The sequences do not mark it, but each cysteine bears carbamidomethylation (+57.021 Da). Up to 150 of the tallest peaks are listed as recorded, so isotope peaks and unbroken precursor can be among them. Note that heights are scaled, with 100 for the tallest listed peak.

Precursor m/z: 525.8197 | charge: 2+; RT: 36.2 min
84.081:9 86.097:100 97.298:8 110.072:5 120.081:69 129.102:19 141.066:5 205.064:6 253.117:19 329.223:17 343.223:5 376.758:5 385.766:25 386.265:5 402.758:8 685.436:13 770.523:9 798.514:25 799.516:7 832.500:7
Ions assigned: y2 +FS (253.117); b6 (685.436); b6²⁺ (343.223); b7 +L (798.514); a7 (770.523); imm. K-NH3 (84.081); imm. L/I (86.097); imm. F (120.081); b7 isotope (799.516)
Shortlist:
1. RKLSSILFS | 90%
Modified residues: none
Formula: C48H83N13O13
Theoretical neutral mass: 1049.6233 Da
Intensity explained: 70%
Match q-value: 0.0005
Organism: Caulobacter vibrioides
Order not shown by the fragments: R1-I6, F8-S9

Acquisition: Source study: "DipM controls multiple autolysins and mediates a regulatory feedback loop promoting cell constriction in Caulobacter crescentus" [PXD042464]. The origin of the sample is Caulobacter vibrioides. The sample: strain: NA1000 derivative; material: cells; extract: anti-FLAG co-immunoprecipitation after formaldehyde crosslinking. Digestion of the proteins employed trypsin. Fragmentation was carried out by HCD, with Q Exactive Plus as the instrument.